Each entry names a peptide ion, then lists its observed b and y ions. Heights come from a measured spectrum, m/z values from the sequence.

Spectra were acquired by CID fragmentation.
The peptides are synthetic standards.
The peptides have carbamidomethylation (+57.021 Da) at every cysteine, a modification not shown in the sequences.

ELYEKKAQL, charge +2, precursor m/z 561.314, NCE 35
243.1339 ... 160 (b2) / 260.1605 ... 40 (y2) / 294.1974 ... 30 (y5(2+)) / 331.1976 ... 40 (y3)
358.7187 ... 30 (y6(2+)) / 406.1973 ... 40 (b3) / 431.7371 ... 50 (b7(2+)) / 440.2504 ... 1000 (y7(2+))
459.2926 ... 170 (y4) / 495.7664 ... 590 (b8(2+)) / 496.7924 ... 520 (y8(2+)) / 535.2399 ... 100 (b4)
587.3875 ... 390 (y5) / 663.3348 ... 20 (b5) / 716.4301 ... 270 (y6) / 791.4298 ... 50 (b6)
862.4669 ... 160 (b7) / 879.4935 ... 400 (y7)

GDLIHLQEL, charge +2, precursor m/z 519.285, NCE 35
173.0557 ... 20 (b2) / 261.1445 ... 190 (y2) / 286.1397 ... 100 (b3) / 389.2031 ... 90 (y3)
399.2238 ... 80 (b4) / 433.2607 ... 140 (y7(2+)) / 453.7376 ... 1000 (b8(2+)) / 502.2871 ... 330 (y4)
536.2827 ... 110 (b5) / 639.3461 ... 180 (y5) / 649.3668 ... 120 (b6) / 752.4301 ... 120 (y6)
777.4254 ... 970 (b7) / 865.5142 ... 50 (y7) / 906.4680 ... 620 (b8)

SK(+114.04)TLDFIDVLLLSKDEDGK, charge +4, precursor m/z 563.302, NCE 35
204.1343 ... 20 (y2) / 319.1612 ... 20 (y3) / 330.1772 ... 50 (b2) / 346.1665 ... 10 (y6(2+))
389.6825 ... 60 (y7(2+)) / 403.7058 ... 110 (b6(2+)) / 431.2249 ... 20 (b3) / 444.5733 ... 40 (y12(3+))
446.2245 ... 270 (y8(2+)) / 448.2038 ... 30 (y4) / 460.2478 ... 210 (b7(2+)) / 482.2680 ... 220 (y13(3+))
502.7666 ... 60 (y9(2+)) / 517.7613 ... 70 (b8(2+)) / 531.2908 ... 160 (y14(3+)) / 544.3090 ... 100 (b4)
607.3278 ... 10 (y16(3+)) / 608.8428 ... 180 (y11(2+)) / 623.8375 ... 10 (b10(2+)) / 641.0103 ... 50 (y17(3+))
659.3359 ... 80 (b5) / 666.3563 ... 1000 (y12(2+)) / 680.3796 ... 40 (b11(2+)) / 691.3257 ... 20 (y6)
722.8983 ... 270 (y13(2+)) / 736.9216 ... 30 (b12(2+)) / 778.3577 ... 10 (y7) / 780.4376 ... 10 (b13(2+))
796.4325 ... 60 (y14(2+)) / 806.4043 ... 280 (b6) / 853.9460 ... 90 (y15(2+)) / 919.4883 ... 10 (b7)

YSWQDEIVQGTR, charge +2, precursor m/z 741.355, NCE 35
251.1026 ... 20 (b2) / 276.1666 ... 30 (y2) / 333.1881 ... 410 (y3) / 401.7245 ... 20 (y7(2+))
437.1819 ... 30 (b3) / 461.2467 ... 720 (y4) / 523.2673 ... 20 (y9(2+)) / 560.3151 ... 900 (y5)
565.2405 ... 170 (b4) / 616.3069 ... 1000 (y10(2+)) / 659.8229 ... 60 (y11(2+)) / 673.3992 ... 350 (y6)
680.2675 ... 230 (b5) / 802.4418 ... 360 (y7) / 809.3101 ... 100 (b6) / 917.4687 ... 760 (y8)
922.3941 ... 290 (b7) / 1021.4625 ... 350 (b8) / 1045.5272 ... 360 (y9) / 1149.5211 ... 310 (b9)
1206.5426 ... 30 (b10) / 1231.6066 ... 60 (y10) / 1307.5902 ... 60 (b11) / 1318.6385 ... 20 (y11)

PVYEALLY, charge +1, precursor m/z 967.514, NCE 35
360.1918 ... 50 (b3) / 489.2344 ... 120 (b4) / 560.2715 ... 260 (b5) / 673.3555 ... 1000 (b6)
771.3923 ... 20 (y6) / 786.4396 ... 960 (b7)